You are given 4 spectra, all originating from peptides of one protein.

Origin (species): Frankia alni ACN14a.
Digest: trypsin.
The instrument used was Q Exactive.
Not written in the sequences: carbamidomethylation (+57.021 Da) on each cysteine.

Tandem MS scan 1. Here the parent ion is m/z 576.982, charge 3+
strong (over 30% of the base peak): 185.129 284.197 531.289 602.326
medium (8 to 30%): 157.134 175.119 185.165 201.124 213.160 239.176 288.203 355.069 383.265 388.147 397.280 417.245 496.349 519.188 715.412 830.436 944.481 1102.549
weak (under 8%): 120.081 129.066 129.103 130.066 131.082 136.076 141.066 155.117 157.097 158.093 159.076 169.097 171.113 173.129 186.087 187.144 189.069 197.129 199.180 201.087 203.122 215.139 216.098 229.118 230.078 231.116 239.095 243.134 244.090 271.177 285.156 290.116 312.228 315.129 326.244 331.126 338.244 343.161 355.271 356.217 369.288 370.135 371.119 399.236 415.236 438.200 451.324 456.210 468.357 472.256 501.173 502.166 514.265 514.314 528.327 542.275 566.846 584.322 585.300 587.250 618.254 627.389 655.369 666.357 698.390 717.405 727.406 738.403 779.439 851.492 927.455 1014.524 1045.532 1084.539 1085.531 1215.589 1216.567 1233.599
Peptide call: LAVLVMGTNDLANELR (almost certain, 99%)
Annotation:
| m/z | ion |
|---|---|
| 175.119 | y1 |
| 288.203 | y2 |
| 417.245 | y3 |
| 531.289 | y4 |
| 602.326 | y5 |
| 715.412 | y6 |
| 830.436 | y7 |
| 944.481 | y8 |
| 1045.532 | y9 |
| 1102.549 | y10 |
| 1233.599 | y11 |
| 185.129 | b2 |
| 284.197 | b3 |
| 397.280 | b4 |
| 496.349 | b5 |
| 627.389 | b6 |
| 1014.524 | b10 |
| 158.093 | y1-NH3 |
| 271.177 | y2-NH3 |
| 399.236 | y3-H2O |
| 514.265 | y4-NH3 |
| 585.300 | y5-NH3 |
| 698.390 | y6-NH3 |
| 927.455 | y8-NH3 |
| 1084.539 | y10-H2O |
| 1085.531 | y10-NH3 |
| 1215.589 | y11-H2O |
| 1216.567 | y11-NH3 |
| 157.134 | a2 |
| 369.288 | a4 |
| 468.357 | a5 |
| 131.082 | internal GT-CO |
| 141.066 | internal GT-H2O |
| 159.076 | internal GT |
| 171.113 | internal AV |
| 185.165 | internal VL-CO |
| 186.087 | internal AN |
| 189.069 | internal MG |
| 201.124 | internal DL-CO |
| 203.122 | internal VM-CO |
| 213.160 | internal VL |
| 215.139 | internal EL-CO |
| 216.098 | internal TN |
| 229.118 | internal DL |
| 230.078 | internal ND |
| 231.116 | internal VM |
| 243.134 | internal EL |
| 290.116 | internal MGT |
| 312.228 | internal VLV |
| 315.129 | internal ANE |
| 331.126 | internal TND |
| 343.161 | internal NDL |
| 383.265 | internal AVLV |
| 388.147 | internal GTND |

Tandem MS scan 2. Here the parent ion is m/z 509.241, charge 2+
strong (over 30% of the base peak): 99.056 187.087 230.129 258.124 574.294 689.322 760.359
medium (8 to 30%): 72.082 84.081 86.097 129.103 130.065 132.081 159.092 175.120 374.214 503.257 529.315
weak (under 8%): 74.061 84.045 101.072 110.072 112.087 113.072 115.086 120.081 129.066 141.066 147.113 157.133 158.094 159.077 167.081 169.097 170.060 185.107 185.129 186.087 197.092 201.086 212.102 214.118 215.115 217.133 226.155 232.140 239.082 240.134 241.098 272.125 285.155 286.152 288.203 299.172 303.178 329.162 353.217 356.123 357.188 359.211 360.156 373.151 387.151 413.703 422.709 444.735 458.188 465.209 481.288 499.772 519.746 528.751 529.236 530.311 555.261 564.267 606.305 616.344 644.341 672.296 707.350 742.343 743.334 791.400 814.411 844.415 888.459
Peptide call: AWADAEAAGR (almost certain, 99%)
Annotation:
| m/z | ion |
|---|---|
| 175.120 | y1 |
| 232.140 | y2 |
| 303.178 | y3 |
| 374.214 | y4 |
| 503.257 | y5 |
| 574.294 | y6 |
| 689.322 | y7 |
| 760.359 | y8 |
| 258.124 | b2 |
| 329.162 | b3 |
| 158.094 | y1-NH3 |
| 215.115 | y2-NH3 |
| 286.152 | y3-NH3 |
| 357.188 | y4-NH3 |
| 672.296 | y7-NH3 |
| 742.343 | y8-H2O |
| 743.334 | y8-NH3 |
| 465.209 | y9-NH3++ |
| 230.129 | a2 |
| 101.072 | internal AG-CO |
| 129.066 | internal AG |
| 201.086 | internal AE |
| 272.125 | internal AEA |
| 373.151 | internal WAD |
| 387.151 | internal ADAE |
| 84.045 | E-H2O immonium |
| 112.087 | R-NH3 immonium |
| 159.092 | W immonium |
Likely co-fragmented peptide: VNALAPDHTATAGMR [z=3] - b2 214.118, b3 285.155, y6 606.305, y7 707.350, y8 844.415

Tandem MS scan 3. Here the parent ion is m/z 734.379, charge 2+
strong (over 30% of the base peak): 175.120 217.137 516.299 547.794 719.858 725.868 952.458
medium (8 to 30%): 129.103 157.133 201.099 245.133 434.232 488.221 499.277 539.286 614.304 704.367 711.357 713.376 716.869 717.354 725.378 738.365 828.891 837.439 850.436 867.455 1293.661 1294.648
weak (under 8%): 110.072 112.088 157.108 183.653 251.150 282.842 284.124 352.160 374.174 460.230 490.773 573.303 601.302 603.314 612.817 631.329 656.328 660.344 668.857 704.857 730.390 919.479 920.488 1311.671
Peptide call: MIENLHVDNARR (almost certain, 99%)
Annotation:
| m/z | ion |
|---|---|
| 175.120 | y1 |
| 516.299 | y4 |
| 631.329 | y5 |
| 730.390 | y6 |
| 867.455 | y7 |
| 434.232 | y7++ |
| 490.773 | y8++ |
| 547.794 | y9++ |
| 668.857 | y11++ |
| 245.133 | b2 |
| 374.174 | b3 |
| 488.221 | b4 |
| 601.302 | b5 |
| 738.365 | b6 |
| 837.439 | b7 |
| 952.458 | b8 |
| 157.108 | y1-H2O |
| 499.277 | y4-NH3 |
| 614.304 | y5-NH3 |
| 713.376 | y6-NH3 |
| 850.436 | y7-NH3 |
| 539.286 | y9-NH3++ |
| 603.314 | y10-H2O++ |
| 660.344 | y11-NH3++ |
| 217.137 | a2 |
| 725.378 | precursor-H2O++ |
| 725.868 | precursor-NH3++ |
| 251.150 | internal LH |
| 352.160 | internal HVD |
| 110.072 | H immonium |
| 112.088 | R-NH3 immonium |

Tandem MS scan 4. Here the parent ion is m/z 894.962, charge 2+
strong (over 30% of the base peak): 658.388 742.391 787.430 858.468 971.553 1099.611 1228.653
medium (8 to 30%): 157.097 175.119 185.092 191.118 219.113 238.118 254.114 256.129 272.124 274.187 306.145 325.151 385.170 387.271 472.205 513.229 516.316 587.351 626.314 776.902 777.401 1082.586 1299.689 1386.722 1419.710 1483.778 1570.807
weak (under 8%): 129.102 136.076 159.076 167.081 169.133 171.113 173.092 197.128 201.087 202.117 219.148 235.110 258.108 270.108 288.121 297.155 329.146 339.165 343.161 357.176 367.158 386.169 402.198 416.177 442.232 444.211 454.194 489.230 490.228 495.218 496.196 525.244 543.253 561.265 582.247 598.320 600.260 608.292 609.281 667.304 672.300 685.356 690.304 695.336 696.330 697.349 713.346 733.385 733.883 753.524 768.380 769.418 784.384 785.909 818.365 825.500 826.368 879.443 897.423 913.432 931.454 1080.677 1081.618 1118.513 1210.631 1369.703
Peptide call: AFSPSAEQLAEAAEIVR (almost certain, 99%)
Annotation:
| m/z | ion |
|---|---|
| 175.119 | y1 |
| 274.187 | y2 |
| 387.271 | y3 |
| 516.316 | y4 |
| 587.351 | y5 |
| 658.388 | y6 |
| 787.430 | y7 |
| 858.468 | y8 |
| 971.553 | y9 |
| 1099.611 | y10 |
| 1228.653 | y11 |
| 1299.689 | y12 |
| 1386.722 | y13 |
| 1483.778 | y14 |
| 742.391 | y14++ |
| 1570.807 | y15 |
| 785.909 | y15++ |
| 219.113 | b2 |
| 306.145 | b3 |
| 490.228 | b5 |
| 561.265 | b6 |
| 690.304 | b7 |
| 818.365 | b8 |
| 931.454 | b9 |
| 769.418 | y7-H2O |
| 1082.586 | y10-NH3 |
| 1369.703 | y13-NH3 |
| 685.356 | y13-NH3++ |
| 733.385 | y14-H2O++ |
| 733.883 | y14-NH3++ |
| 776.902 | y15-H2O++ |
| 777.401 | y15-NH3++ |
| 543.253 | b6-H2O |
| 672.300 | b7-H2O |
| 191.118 | a2 |
| 157.097 | internal SP-CO |
| 159.076 | internal SA |
| 167.081 | internal SP-H2O |
| 173.092 | internal AE-CO |
| 185.092 | internal SP |
| 201.087 | internal AE |
| 235.110 | internal FS |
| 238.118 | internal PSA-H2O |
| 254.114 | internal SPS-H2O |
| 256.129 | internal PSA |
| 258.108 | internal EQ |
| 270.108 | internal SAE-H2O |
| 272.124 | internal SPS |
| 288.121 | internal SAE |
| 329.146 | internal AEQ |
| 343.161 | internal SPSA |
| 385.170 | internal PSAE |
| 416.177 | internal SAEQ |
| 442.232 | internal AEQL |
| 513.229 | internal PSAEQ |
| 626.314 | internal PSAEQL |

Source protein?
Citrate lyase beta subunit (citE, Q0REF5).

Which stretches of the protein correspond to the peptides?
LAVLVMGTNDLANELR (133-148), AFSPSAEQLAEAAEIVR (219-235), AWADAEAAGR (236-245), MIENLHVDNARR (254-265).

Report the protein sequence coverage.
Sequence coverage: 55/281 residues, 20%.